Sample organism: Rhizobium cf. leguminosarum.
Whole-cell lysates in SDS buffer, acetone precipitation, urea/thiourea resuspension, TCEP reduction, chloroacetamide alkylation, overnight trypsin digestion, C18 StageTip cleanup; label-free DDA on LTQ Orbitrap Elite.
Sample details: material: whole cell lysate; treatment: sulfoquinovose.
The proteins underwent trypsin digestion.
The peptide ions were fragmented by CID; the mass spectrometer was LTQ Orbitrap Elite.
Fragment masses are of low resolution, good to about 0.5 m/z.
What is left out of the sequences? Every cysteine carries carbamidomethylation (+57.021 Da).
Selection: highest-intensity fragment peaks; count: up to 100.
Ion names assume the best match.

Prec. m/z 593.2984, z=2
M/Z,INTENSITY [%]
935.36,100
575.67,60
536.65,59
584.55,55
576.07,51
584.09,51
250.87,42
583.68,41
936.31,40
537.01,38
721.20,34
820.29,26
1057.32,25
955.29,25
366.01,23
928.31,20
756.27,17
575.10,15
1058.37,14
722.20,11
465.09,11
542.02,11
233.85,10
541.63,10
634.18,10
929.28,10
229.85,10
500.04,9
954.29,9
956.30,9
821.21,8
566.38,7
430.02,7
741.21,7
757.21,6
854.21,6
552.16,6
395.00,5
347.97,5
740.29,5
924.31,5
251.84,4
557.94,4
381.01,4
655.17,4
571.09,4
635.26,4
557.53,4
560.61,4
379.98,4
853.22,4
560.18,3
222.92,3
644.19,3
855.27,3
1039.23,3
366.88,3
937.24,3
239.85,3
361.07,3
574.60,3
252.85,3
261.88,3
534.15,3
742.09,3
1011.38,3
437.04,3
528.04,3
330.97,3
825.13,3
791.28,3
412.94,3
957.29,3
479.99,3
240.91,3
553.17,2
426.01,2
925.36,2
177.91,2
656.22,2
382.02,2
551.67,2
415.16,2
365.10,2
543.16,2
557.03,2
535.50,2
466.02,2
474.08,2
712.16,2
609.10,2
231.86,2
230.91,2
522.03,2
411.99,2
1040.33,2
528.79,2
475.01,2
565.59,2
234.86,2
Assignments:
395.00 → y3 +YGR
542.02 → y4 +F
655.17 → y5 +L
756.27 → y6 +T
928.31 → y8 +GD
465.09 → y8^2+
1057.32 → y9 +E
430.02 → b4
644.19 → b6 +TL
791.28 → b7 +F
954.29 → b8 +Y
1011.38 → b9 +G
853.22 → y7-18
412.94 → b4-17
229.85 → a2
584.55 → p-18^2+
543.16 → y4 13C
757.21 → y6 13C
929.28 → y8 13C
1058.37 → y9 13C
Putative peptide: KEGDTLFYGR
Confidence in the match: 0.99
Modifications: none; Chemical formula: C53H80N14O17; Calculated mass: 1184.5826 Da; Precursor mass error: -0.3 ppm; Bonds covered: 8 of 9; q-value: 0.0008; Precursor neutral mass: 1184.582 Da